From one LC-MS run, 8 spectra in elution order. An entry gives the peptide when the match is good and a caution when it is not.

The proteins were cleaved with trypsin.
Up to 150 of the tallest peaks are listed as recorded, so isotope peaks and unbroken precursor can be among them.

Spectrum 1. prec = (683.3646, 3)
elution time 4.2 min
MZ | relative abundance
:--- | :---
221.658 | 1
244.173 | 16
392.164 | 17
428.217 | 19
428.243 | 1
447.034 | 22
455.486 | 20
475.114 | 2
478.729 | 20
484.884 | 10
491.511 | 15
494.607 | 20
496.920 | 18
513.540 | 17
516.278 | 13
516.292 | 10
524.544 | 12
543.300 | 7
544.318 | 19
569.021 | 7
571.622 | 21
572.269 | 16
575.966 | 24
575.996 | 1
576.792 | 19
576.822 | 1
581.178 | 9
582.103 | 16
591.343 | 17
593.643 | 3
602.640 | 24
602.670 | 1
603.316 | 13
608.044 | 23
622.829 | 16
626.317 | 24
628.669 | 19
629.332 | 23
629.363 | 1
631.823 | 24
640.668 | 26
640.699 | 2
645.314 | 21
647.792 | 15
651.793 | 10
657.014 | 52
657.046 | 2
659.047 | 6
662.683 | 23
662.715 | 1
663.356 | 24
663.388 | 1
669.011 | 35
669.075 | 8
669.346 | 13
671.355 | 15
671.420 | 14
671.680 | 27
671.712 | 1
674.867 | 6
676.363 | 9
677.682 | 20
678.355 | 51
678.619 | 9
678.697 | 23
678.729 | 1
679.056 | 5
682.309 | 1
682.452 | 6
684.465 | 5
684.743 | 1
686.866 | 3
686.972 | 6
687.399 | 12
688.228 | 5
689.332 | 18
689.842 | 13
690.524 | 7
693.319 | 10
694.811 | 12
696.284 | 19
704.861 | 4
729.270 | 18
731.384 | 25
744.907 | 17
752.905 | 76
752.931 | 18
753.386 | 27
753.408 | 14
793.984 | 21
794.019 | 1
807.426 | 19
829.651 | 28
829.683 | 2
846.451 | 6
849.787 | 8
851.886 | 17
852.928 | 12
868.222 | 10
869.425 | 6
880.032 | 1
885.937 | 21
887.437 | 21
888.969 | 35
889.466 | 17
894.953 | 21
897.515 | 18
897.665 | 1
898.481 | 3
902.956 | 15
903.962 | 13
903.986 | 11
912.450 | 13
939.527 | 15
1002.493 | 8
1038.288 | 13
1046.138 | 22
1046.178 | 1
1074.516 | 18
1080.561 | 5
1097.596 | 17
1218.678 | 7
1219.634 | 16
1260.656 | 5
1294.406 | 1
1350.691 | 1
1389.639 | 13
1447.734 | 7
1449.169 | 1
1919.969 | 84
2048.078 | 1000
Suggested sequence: KDNSVHWERPQKPTTPK
How sure: very likely
Bonds covered: 7 of 16; Neutral mass: 2047.072 Da; Residues whose order the peaks leave open: D2-V5, H6-W7, E8-R9, P10-Q11, P13-T15, P16-K17
Marked peaks: 428.243 is y4-H2O+; 576.792 is b9++; 591.343 is y10++; 640.668 is y16+++; 671.420 is y6+; 677.682 is precursor-NH3+++; 689.332 is b11++; 752.905 is y12++; 753.386 is b12++; 753.408 is y12++ iso1; 902.956 is b15++; 1919.969 is y16+; 2048.078 is precursor+

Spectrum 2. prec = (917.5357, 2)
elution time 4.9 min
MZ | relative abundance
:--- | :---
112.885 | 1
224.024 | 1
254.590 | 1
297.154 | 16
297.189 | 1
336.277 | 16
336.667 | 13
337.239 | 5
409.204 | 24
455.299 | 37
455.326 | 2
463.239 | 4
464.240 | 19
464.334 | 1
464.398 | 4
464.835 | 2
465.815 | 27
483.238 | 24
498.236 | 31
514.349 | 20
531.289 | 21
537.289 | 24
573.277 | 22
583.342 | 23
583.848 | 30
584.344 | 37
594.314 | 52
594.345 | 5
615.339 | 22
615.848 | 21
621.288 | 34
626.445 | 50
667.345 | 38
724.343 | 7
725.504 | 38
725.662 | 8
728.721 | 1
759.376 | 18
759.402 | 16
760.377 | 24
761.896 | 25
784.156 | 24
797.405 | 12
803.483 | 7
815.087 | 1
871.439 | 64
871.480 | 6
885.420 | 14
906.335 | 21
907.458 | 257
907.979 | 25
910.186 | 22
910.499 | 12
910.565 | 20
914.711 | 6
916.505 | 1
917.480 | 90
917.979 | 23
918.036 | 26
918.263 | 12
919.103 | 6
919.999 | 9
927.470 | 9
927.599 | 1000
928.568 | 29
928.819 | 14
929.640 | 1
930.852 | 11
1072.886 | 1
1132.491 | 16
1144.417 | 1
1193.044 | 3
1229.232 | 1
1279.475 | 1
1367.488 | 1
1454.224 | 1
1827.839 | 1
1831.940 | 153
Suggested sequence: HEGTIQIQKRQQLVR
How sure: long shot
Neutral mass: 1833.057 Da
Marked peaks: 907.458 is b8+; 910.565 is y7-NH3+; 927.599 is y7+

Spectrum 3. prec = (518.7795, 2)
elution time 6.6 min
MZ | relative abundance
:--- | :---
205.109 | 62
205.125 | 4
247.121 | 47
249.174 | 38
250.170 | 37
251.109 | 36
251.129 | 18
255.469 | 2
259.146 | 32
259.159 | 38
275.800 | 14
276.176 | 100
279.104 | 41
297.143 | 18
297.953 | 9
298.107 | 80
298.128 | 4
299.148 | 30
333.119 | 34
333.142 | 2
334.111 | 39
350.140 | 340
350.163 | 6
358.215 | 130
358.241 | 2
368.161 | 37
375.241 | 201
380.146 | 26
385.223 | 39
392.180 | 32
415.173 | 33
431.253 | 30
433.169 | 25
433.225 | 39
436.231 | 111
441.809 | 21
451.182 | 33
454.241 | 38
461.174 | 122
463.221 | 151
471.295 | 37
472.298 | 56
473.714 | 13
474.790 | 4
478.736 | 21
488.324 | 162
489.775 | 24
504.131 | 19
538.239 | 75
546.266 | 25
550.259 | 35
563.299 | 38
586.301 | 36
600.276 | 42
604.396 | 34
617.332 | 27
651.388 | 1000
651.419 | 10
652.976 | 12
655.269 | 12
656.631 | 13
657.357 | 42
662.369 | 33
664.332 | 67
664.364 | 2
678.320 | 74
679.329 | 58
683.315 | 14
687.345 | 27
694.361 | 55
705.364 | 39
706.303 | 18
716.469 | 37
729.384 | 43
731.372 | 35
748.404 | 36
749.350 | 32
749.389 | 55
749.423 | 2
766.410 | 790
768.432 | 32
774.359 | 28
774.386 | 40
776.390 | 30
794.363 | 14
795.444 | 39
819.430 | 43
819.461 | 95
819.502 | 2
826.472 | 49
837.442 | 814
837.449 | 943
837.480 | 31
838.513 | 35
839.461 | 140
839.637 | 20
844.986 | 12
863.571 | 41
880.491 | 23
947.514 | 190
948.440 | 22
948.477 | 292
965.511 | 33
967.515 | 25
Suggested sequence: AQADYLVTR
How sure: near certain
Bonds covered: 6 of 8; Neutral mass: 1035.544 Da; Residues whose order the peaks leave open: V7-R9
Marked peaks: 259.146 is y2-NH3+; 350.140 is ADY internal; 358.215 is y3-NH3+; 368.161 is b4-H2O+; 375.241 is y3+; 463.221 is ADYL internal; 471.295 is y4-NH3+; 488.324 is y4+; 651.388 is y5+; 748.404 is y6-H2O+; 749.389 is y6-NH3+; 766.410 is y6+; 819.430 is y7-H2O+; 837.449 is y7+; 947.514 is y8-H2O+; 948.477 is y8-NH3+; 965.511 is y8+

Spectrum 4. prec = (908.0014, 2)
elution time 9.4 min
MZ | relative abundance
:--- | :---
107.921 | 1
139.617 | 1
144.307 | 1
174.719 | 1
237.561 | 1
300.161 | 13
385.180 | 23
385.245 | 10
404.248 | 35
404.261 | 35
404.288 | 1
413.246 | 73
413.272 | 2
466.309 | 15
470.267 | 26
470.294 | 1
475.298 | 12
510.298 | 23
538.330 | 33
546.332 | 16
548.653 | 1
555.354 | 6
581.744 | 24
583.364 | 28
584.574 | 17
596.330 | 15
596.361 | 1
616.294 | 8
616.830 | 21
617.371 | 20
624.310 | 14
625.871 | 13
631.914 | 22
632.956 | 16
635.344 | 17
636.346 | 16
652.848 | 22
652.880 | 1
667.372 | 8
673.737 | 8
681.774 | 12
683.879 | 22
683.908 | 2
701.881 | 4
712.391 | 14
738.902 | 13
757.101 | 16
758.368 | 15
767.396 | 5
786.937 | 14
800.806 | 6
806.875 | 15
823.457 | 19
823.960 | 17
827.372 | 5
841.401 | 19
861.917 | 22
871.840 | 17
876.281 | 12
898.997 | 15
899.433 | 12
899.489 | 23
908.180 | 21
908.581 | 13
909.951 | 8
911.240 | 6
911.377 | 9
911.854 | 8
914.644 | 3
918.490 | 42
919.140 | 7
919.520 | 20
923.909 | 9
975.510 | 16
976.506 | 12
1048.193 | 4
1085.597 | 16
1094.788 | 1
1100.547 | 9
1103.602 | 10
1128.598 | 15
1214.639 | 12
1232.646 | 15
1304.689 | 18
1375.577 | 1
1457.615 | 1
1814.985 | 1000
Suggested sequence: AVLEVAEKGTEAAAATGVK
How sure: very likely
Bonds covered: 9 of 18; Neutral mass: 1813.988 Da; Residues whose order the peaks leave open: A1-E4, V5-A6, T10-A12, T16-K19
Marked peaks: 385.245 is a4+; 404.248 is y4+; 413.246 is b4+; 475.298 is y5+; 546.332 is y6+; 616.830 is y13++; 617.371 is y7+; 635.344 is b13++; 701.881 is y15++; 712.391 is b7+; 823.457 is b8-NH3+; 898.997 is precursor-H2O++; 899.489 is precursor-NH3++; 918.490 is y10+; 975.510 is y11+; 976.506 is y11+ iso1; 1085.597 is y12-H2O+; 1103.602 is y12+; 1214.639 is y13-H2O+; 1232.646 is y13+; 1814.985 is precursor+

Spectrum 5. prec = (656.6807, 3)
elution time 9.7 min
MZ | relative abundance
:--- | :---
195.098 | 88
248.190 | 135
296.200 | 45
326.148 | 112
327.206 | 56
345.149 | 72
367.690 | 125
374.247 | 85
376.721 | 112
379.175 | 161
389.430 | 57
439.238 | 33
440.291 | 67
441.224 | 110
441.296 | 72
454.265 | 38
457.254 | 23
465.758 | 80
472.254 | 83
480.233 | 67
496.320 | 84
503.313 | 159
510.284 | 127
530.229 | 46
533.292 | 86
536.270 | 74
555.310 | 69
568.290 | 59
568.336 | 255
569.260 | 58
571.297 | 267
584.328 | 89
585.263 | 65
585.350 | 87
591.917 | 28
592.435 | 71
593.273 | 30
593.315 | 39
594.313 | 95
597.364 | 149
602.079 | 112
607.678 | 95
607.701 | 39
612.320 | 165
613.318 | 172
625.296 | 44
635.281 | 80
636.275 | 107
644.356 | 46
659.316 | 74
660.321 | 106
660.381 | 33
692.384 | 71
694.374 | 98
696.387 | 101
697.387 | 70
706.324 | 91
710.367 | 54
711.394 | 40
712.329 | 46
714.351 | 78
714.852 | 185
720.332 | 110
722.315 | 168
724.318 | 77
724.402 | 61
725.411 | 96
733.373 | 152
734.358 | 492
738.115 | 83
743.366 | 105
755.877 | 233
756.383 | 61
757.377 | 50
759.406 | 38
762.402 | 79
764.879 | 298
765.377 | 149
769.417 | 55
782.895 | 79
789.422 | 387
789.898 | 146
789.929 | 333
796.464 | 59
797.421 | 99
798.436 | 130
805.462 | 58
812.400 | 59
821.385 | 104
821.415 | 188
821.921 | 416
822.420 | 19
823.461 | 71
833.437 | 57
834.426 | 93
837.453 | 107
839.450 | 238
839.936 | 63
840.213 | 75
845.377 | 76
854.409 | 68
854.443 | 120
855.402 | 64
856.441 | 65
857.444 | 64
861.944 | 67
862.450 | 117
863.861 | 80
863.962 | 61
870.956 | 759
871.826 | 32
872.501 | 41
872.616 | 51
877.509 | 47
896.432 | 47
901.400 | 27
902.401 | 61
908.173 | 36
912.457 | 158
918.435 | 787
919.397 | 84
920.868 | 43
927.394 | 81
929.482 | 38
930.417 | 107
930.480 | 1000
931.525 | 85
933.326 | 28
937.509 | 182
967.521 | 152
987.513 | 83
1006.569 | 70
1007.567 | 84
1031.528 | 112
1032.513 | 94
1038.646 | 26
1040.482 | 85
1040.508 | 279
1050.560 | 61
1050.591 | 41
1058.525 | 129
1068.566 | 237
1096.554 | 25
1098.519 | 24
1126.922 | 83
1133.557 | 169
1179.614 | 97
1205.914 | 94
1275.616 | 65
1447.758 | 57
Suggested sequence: GGIVLTGTHTLPVEQGNM[+15.9949]K
How sure: very likely
Bonds covered: 9 of 18; Neutral mass: 1967.020 Da; Residues whose order the peaks leave open: G1-I3, G7-T10, Q15-K19
Marked peaks: 327.206 is b4+; 440.291 is b5+; 593.273 is y5+; 625.296 is PVEQGN internal; 714.351 is y13++; 722.315 is y6+; 755.877 is y14-H2O++; 756.383 is y14-H2O++ iso1; 764.879 is y14++; 765.377 is y14++ iso1; 789.422 is y15-CH4SO++; 789.929 is y15-CH4SO++ iso1; 812.400 is y15-H2O++; 821.385 is y7+; 821.415 is y15++; 854.443 is y8-CH4SO+; 861.944 is y16-H2O++; 862.450 is y16-NH3++; 870.956 is y16++; 901.400 is y8-NH3+; 918.435 is y8+; 937.509 is b10+; 967.521 is y9-CH4SO+; 1031.528 is y9+; 1050.591 is b11+; 1068.566 is y10-CH4SO+

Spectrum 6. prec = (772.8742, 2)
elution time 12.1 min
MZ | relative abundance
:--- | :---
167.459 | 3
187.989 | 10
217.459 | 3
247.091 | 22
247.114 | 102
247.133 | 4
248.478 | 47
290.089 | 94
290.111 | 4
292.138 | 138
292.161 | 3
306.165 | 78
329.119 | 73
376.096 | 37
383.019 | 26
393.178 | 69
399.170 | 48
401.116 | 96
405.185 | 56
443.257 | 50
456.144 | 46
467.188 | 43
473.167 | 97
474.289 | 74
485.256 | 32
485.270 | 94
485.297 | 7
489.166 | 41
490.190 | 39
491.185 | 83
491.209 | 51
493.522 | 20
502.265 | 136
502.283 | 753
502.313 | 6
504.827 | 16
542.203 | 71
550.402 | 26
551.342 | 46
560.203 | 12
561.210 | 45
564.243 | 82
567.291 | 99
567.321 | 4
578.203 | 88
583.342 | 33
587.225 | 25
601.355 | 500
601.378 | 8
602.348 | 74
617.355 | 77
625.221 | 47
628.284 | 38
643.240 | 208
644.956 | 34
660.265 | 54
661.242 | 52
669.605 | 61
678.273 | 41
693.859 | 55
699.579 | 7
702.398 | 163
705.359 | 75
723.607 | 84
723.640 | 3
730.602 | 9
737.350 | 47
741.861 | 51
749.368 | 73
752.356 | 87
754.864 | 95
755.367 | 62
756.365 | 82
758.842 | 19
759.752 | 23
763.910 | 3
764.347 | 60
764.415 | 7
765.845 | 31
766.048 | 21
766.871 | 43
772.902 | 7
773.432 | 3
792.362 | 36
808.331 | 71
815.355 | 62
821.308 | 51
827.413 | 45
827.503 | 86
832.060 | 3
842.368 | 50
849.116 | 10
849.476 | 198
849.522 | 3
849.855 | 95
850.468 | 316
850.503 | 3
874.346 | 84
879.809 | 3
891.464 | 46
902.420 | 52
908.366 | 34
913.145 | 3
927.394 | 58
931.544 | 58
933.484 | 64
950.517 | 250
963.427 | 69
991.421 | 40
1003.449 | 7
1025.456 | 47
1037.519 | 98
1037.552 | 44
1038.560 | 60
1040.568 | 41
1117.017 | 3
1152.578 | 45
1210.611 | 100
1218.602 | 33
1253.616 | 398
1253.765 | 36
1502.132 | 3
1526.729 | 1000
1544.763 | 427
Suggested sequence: QYTDSTFTVPVMR
How sure: near certain
Bonds covered: 9 of 12; Neutral mass: 1543.734 Da; Residues whose order the peaks leave open: Q1-Y2, P10-V11, M12-R13
Marked peaks: 306.165 is y2+; 393.178 is b3+; 485.256 is y4-NH3+; 490.190 is b4-H2O+; 491.185 is b4-NH3+; 502.283 is y4+; 578.203 is b5-NH3+; 601.355 is y5+; 678.273 is b6-H2O+; 702.398 is y6+; 849.476 is y7+; 927.394 is b8-NH3+; 933.484 is y8-NH3+; 950.517 is y8+; 1025.456 is b9-H2O+; 1037.552 is y9+; 1152.578 is y10+; 1253.616 is y11+

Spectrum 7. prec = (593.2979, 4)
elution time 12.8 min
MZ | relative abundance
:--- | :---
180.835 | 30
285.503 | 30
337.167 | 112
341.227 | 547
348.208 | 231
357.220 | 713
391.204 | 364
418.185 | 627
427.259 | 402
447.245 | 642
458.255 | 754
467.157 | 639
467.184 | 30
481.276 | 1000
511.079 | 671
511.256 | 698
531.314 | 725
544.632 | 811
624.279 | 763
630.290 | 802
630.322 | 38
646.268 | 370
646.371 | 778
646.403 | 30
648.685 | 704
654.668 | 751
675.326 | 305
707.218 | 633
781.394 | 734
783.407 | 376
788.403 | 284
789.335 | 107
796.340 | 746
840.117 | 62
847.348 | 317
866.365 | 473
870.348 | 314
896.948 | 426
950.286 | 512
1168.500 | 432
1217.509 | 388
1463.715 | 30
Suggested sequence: ALRSDSYVELSQYRDQHFR
How sure: toss-up
Neutral mass: 2369.162 Da
Marked peaks: 341.227 is b3+; 511.256 is b9++; 630.322 is b6+; 675.326 is b12++

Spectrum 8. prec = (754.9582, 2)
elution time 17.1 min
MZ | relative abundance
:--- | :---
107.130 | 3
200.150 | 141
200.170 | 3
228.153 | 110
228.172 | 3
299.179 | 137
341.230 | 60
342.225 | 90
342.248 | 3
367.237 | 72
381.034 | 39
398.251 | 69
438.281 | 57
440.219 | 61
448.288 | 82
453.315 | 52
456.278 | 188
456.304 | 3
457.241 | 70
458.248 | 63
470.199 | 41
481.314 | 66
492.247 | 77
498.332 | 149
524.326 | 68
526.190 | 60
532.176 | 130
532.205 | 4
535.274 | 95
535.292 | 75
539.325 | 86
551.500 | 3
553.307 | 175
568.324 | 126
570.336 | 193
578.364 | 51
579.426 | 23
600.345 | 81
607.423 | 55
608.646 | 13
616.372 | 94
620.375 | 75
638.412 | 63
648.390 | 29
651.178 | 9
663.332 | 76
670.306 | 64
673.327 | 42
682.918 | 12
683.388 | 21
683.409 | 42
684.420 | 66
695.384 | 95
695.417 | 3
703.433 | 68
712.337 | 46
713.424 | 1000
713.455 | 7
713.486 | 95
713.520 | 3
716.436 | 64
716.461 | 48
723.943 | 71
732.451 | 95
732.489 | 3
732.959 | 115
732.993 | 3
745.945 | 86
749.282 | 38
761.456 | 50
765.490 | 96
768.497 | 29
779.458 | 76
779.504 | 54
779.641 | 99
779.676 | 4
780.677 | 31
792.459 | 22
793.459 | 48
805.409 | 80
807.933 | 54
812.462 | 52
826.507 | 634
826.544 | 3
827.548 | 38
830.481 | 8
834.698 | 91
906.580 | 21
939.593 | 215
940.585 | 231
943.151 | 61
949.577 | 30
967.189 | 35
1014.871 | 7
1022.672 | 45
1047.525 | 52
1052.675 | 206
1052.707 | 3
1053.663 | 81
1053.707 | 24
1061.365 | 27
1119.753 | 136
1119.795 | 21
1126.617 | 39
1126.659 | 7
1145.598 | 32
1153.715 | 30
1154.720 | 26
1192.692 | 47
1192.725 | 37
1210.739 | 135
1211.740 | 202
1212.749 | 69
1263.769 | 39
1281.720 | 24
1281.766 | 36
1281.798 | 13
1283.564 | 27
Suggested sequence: NLAGTLILPLGIGEK
How sure: near certain
Bonds covered: 8 of 14; Neutral mass: 1507.902 Da; Residues whose order the peaks leave open: N1-L2, L10-K15
Marked peaks: 440.219 is b5-NH3+; 457.241 is b5+; 553.307 is b6-NH3+; 570.336 is b6+; 616.372 is y6+; 683.409 is b7+; 695.417 is y7-H2O+; 713.424 is y7+; 745.945 is precursor-H2O++; 779.458 is b8-NH3+; 826.507 is y8+; 939.593 is y9+; 1052.675 is y10+; 1153.715 is y11+; 1154.720 is y11+ iso1; 1192.725 is y12-H2O+; 1210.739 is y12+; 1263.769 is y13-H2O+; 1281.766 is y13+